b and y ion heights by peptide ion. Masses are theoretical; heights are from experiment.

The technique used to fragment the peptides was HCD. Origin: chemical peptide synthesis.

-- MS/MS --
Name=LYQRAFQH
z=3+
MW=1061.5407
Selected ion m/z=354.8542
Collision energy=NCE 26
| m/z | Intensität | Zuordnung |
| --- | --- | --- |
| 475.236 | 1000 | y7^2 |
| 156.077 | 690 | y1 |
| 393.704 | 430 | y6^2 |
| 658.342 | 50 | y5 |
| 502.241 | 40 | y4 |
| 431.204 | 30 | y3 |
| 277.155 | 20 | b2 |
| 284.135 | 20 | y2 |
| 329.675 | 20 | y5^2 |
| 786.401 | 20 | y6 |

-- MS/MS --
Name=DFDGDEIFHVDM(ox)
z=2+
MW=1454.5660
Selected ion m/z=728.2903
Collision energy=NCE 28
| m/z | Intensität | Zuordnung |
| --- | --- | --- |
| 263.103 | 1000 | b2 |
| 1193.478 | 990 | y10 |
| 664.276 | 820 | y5 |
| 1078.451 | 660 | y9 |
| 166.053 | 620 | y1 |
| 517.208 | 470 | y4 |
| 777.360 | 410 | y6 |
| 378.130 | 380 | b3 |
| 906.403 | 380 | y7 |
| 281.080 | 270 | y2 |
| 1021.430 | 210 | y8 |
| 679.221 | 130 | b6 |
| 1290.527 | 130 | b11 |
| 380.149 | 120 | y3 |
| 435.151 | 110 | b4 |
| 670.777 | 90 | y11^2 |
| 550.178 | 70 | b5 |
| 1076.432 | 70 | b9 |
| 792.305 | 60 | b7 |

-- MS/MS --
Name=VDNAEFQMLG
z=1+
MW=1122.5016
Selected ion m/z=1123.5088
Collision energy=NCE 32
| m/z | Intensität | Zuordnung |
| --- | --- | --- |
| 400.183 | 1000 | b4 |
| 529.225 | 900 | b5 |
| 329.146 | 840 | b3 |
| 804.352 | 490 | b7 |
| 935.393 | 430 | b8 |
| 676.294 | 400 | b6 |
| 189.123 | 240 | y2 |
| 215.103 | 220 | b2 |
| 320.164 | 150 | y3 |

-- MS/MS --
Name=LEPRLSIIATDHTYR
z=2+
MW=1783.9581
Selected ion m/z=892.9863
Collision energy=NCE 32
| m/z | Intensität | Zuordnung |
| --- | --- | --- |
| 771.923 | 1000 | y13^2 |
| 576.289 | 370 | y4 |
| 1209.684 | 230 | b11 |
| 175.119 | 90 | y1 |
| 976.485 | 40 | y8 |
| 1289.685 | 40 | y11 |
| 496.288 | 30 | b4 |
| 1176.601 | 30 | y10 |
| 338.182 | 20 | y2 |
| 439.230 | 20 | y3 |
| 673.875 | 20 | b12^2 |
| 724.399 | 20 | b13^2 |
| 805.930 | 20 | b14^2 |
| 1089.569 | 20 | y9 |
| 243.134 | 10 | b2 |
| 922.572 | 10 | b8 |
| 1610.854 | 10 | b14 |

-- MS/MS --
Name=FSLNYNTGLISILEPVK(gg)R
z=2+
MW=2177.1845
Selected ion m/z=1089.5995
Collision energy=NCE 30
| m/z | Intensität | Zuordnung |
| --- | --- | --- |
| 1055.621 | 1000 | y8 |
| 613.378 | 770 | y4 |
| 1168.705 | 500 | y9 |
| 855.505 | 460 | y6 |
| 742.421 | 360 | y5 |
| 1338.810 | 350 | y11 |
| 1553.901 | 260 | y13 |
| 968.589 | 220 | y7 |
| 1439.858 | 220 | y12 |
| 625.298 | 130 | b5 |
| 1281.789 | 130 | y10 |
| 175.119 | 120 | y1 |
| 462.235 | 90 | b4 |
| 1716.964 | 70 | y14 |
| 1010.494 | 60 | b9 |
| 235.108 | 50 | b2 |
| 417.257 | 50 | y2 |
| 739.341 | 50 | b6 |
| 840.389 | 50 | b7 |
| 1123.578 | 50 | b10 |
| 858.986 | 30 | y14^2 |
| 897.410 | 30 | b8 |
| 516.325 | 20 | y3 |
| 916.007 | 20 | y15^2 |
| 1210.610 | 20 | b11 |

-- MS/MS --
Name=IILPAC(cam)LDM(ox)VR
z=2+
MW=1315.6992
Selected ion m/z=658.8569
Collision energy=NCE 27
| m/z | Intensität | Zuordnung |
| --- | --- | --- |
| 489.231 | 1000 | y8^2 |
| 977.454 | 720 | y8 |
| 227.175 | 590 | b2 |
| 545.773 | 560 | y9^2 |
| 1090.538 | 150 | y9 |
| 340.259 | 100 | b3 |
| 809.364 | 80 | y6 |
| 880.402 | 70 | y7 |
| 649.334 | 40 | y5 |
| 536.250 | 30 | y4 |
| 421.223 | 20 | y3 |
| 405.186 | 10 | y6^2 |